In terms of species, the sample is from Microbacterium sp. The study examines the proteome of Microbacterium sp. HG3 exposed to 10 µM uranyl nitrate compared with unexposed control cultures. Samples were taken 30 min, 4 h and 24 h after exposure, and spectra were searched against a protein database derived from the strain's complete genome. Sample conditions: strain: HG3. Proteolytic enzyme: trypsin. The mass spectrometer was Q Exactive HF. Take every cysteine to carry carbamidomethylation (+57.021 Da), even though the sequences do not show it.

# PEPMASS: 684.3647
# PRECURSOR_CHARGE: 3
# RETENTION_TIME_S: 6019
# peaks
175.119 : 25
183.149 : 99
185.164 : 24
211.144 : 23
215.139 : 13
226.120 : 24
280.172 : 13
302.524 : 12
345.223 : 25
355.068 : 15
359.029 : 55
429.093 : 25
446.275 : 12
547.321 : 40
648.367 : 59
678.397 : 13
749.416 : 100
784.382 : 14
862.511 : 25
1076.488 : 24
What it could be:
1. VLDEQQAYELLTTTTIGR	good
PTMs: none
Chemical formula: C89H147N23O32
Calculated mass: 2050.0582 Da
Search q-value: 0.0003
Observed mass: 2050.072 Da
Residues whose order the peaks leave open: V1-A7, Y8-E9, I16-G17
Fragment matches: 175.12 is y1, 345.22 is y3, 446.28 is y4, 547.32 is y5, 648.37 is y6, 749.42 is y7, 784.38 is b7, 1076.49 is b9, 185.16 is a2, 215.14 is int(LT)